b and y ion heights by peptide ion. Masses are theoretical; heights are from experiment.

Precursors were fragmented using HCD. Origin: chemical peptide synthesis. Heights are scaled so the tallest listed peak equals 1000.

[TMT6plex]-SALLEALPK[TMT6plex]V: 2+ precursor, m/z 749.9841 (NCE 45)
(317.202,600) (b1)
(388.239,1000) (b2)
(475.344,130) (y2)
(501.323,900) (b3)
(572.397,810) (y3)
(614.407,410) (b4)
(685.481,90) (y4)
(743.450,690) (b5)
(756.518,40) (y5)
(814.487,350) (b6)
(885.561,20) (y6)
(927.571,50) (b7)
(998.645,10) (y7)

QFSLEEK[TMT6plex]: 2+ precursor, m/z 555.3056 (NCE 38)
(276.134,170) (b2)
(363.166,90) (b3)
(376.276,820) (y1)
(505.318,1000) (y2)
(634.361,940) (y3)
(747.445,270) (y4)
(834.477,810) (y5)
(981.545,90) (y6)

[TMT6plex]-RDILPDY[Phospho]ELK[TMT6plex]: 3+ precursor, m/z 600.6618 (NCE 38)
(193.639,40) (b1++)
(251.153,890) (b2++)
(307.695,390) (b3++)
(364.237,760) (b4++)
(376.276,570) (y1)
(386.271,50) (b1)
(412.763,120) (b5++)
(470.277,1000) (b6++)
(488.733,20) (y5++)
(489.360,440) (y2)
(501.298,150) (b2)
(537.260,610) (y6++)
(591.792,130) (b7++)
(593.802,40) (y7++)
(614.382,150) (b3)
(618.402,190) (y3)
(656.313,160) (b8++)
(712.855,40) (b9++)
(727.466,330) (b4)
(861.432,300) (y4)
(939.546,70) (b6)
(976.459,120) (y5)
(1073.512,380) (y6)
(1186.596,40) (y7)
(1299.680,20) (y8)
(1311.618,20) (b8)

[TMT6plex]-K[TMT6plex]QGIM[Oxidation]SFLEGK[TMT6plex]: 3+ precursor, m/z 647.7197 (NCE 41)
(294.218,90) (b1++)
(358.247,180) (b2++)
(376.276,240) (y1)
(386.758,680) (b3++)
(433.297,1000) (y2)
(443.300,560) (b4++)
(516.817,150) (b5++)
(560.333,130) (b6++)
(562.340,830) (y3)
(633.868,80) (b7++)
(675.424,590) (y4)
(690.410,40) (b8++)
(715.487,90) (b2)
(754.931,20) (b9++)
(772.508,170) (b3)
(822.492,320) (y5)
(885.592,120) (b4)
(909.524,300) (y6)

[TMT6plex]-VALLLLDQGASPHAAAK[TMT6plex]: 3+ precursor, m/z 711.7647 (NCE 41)
(329.239,320) (b1)
(363.727,320) (y5++)
(376.276,530) (y1)
(400.276,360) (b2)
(412.253,110) (y6++)
(447.313,380) (y2)
(513.360,630) (b3)
(518.350,770) (y3)
(589.387,920) (y4)
(626.444,1000) (b4)
(726.446,210) (y5)
(739.528,790) (b5)
(772.954,40) (b13++)
(823.499,310) (y6)
(852.612,190) (b6)
(910.531,70) (y7)
(967.639,300) (b7)
(1038.589,50) (y9)
(1095.698,50) (b8)
(1223.756,60) (b10)
(1281.675,40) (y11)
(1310.788,40) (b11)

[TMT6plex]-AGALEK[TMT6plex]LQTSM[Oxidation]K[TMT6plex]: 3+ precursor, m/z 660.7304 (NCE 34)
(301.207,500) (b1)
(376.276,500) (y1)
(429.266,250) (b3)
(514.829,750) (b6++)
(571.371,750) (b7++)
(635.400,1000) (b8++)
(655.399,500) (y7++)
(671.393,250) (b5)
(685.924,250) (b9++)

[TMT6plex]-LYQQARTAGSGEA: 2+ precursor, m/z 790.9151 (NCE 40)
(219.098,30) (y2)
(276.119,50) (y3)
(343.254,1000) (b1)
(363.151,20) (y4)
(495.290,140) (b6++)
(506.318,520) (b2)
(545.814,40) (b7++)
(581.333,20) (b8++)
(592.257,20) (y7)
(609.843,20) (b9++)
(634.376,440) (b3)
(653.359,10) (b10++)
(681.870,40) (b11++)
(746.391,60) (b12++)
(748.358,110) (y8)
(762.435,380) (b4)
(819.396,110) (y9)
(833.472,190) (b5)
(947.454,100) (y10)
(1075.513,100) (y11)
(1238.576,250) (y12)

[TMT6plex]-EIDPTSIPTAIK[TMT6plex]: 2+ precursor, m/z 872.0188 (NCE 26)
(359.213,120) (b1)
(376.276,180) (y1)
(472.297,120) (b2)
(489.360,60) (y2)
(560.397,40) (y3)
(587.324,1000) (b3)
(684.377,10) (b4)
(758.497,460) (y5)
(785.424,30) (b5)
(958.613,30) (y7)
(985.540,240) (b7)
(1059.661,10) (y8)
(1156.714,570) (y9)
(1183.641,10) (b9)
(1254.678,30) (b10)
(1271.741,60) (y10)
(1367.762,50) (b11)
(1384.825,40) (y11)

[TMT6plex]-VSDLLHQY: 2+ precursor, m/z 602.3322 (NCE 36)
(182.081,30) (y1)
(310.140,40) (y2)
(329.239,50) (b1)
(416.271,20) (b2)
(447.199,90) (y3)
(447.766,130) (b6++)
(511.795,90) (b7++)
(531.298,570) (b3)
(644.382,720) (b4)
(757.466,1000) (b5)
(894.525,70) (b6)